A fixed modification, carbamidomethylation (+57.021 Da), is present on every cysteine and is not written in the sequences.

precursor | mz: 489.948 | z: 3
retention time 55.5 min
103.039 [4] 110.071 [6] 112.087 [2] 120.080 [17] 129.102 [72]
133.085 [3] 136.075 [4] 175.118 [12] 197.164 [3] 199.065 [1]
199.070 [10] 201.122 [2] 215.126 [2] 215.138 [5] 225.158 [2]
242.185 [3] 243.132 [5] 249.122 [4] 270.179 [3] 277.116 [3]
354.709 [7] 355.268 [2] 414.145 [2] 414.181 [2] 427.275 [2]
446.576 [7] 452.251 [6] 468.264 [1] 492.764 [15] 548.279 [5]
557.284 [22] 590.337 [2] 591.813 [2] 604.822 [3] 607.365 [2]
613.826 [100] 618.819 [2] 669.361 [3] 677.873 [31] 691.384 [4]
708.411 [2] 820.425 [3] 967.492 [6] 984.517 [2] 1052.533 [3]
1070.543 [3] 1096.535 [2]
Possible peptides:
1. IKLEFETYLRR, near certain, 99%
Modifications: none
Monoisotopic mass: 1466.8245 Da
Matched intensity: 68%
From protein: DNA repair protein complementing XP-C cells (XPC, Q01831)
Organism: Homo sapiens
Observed mass: 1466.822 Da
Marked peaks: 175.118 -> y1+; 607.365 -> y4+; 708.411 -> y5+; 354.709 -> y5++; 984.517 -> y7+; 492.764 -> y7++; 557.284 -> y8++; 613.826 -> y9++; 677.873 -> y10++; 452.251 -> y10+++; 242.185 -> b2+; 355.268 -> b3+; 427.275 -> y3-NH3+; 590.337 -> y4-NH3+; 691.384 -> y5-NH3+; 820.425 -> y6-NH3+; 967.492 -> y7-NH3+; 1096.535 -> y8-NH3+; 548.279 -> y8-H2O++; 604.822 -> y9-H2O++; 669.361 -> y10-NH3++; 225.158 -> b2-NH3+; 215.138 -> int LE-CO; 243.132 -> int LE; 249.122 -> int EF-CO; 277.116 -> int EF; 112.087 -> R-NH3 immonium; 120.080 -> F immonium; 136.075 -> Y immonium

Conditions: Sample species: Homo sapiens. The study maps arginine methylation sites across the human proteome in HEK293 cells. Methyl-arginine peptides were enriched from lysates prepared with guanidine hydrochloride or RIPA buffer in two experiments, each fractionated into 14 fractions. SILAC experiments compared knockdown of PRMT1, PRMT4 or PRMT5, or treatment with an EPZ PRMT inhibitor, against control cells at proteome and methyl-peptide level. Recorded for this sample: strain: HEK293; material: cells; method: SILAC labelling; fraction: 06. The digesting enzyme was trypsin. Spectra were acquired by HCD fragmentation.